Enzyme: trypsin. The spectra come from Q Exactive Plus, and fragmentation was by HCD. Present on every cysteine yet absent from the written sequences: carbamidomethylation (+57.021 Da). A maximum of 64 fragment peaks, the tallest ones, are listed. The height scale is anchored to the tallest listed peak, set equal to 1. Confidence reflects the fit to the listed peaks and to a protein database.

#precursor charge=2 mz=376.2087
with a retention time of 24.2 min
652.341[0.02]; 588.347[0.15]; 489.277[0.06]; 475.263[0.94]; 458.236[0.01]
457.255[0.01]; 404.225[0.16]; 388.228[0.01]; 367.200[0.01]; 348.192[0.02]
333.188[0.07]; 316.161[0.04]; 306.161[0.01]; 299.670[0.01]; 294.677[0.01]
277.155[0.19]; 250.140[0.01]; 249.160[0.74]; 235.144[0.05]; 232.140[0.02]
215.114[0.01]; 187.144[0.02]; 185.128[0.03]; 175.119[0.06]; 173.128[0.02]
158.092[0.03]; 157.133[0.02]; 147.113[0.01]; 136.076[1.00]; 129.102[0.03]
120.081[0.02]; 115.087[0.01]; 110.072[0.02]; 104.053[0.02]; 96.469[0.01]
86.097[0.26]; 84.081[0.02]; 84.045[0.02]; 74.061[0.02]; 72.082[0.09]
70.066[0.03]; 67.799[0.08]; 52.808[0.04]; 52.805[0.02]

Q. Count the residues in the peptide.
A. 7 residues.

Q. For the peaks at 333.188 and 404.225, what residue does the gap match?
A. The difference is 71.037, which corresponds to alanine (A), residue mass 71.037.

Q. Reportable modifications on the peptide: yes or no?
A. The answer is no.

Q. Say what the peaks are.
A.
175.119 → y1
232.140 → y2
333.188 → y3
404.225 → y4
475.263 → y5
588.347 → y6
294.677 → y6 2+
277.155 → b2
348.192 → b3
158.092 → y1-NH3
215.114 → y2-NH3
316.161 → y3-NH3
457.255 → y5-H2O
458.236 → y5-NH3
249.160 → a2
367.200 → prec-H2O 2+
157.133 → internal LA-CO
185.128 → internal LA
74.061 → Imm-T
86.097 → Imm-L/I
136.076 → Imm-Y

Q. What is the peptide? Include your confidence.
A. YLAATGR (0.99)

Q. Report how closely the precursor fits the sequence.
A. Calc. m/z 376.2085, error +0.5 ppm.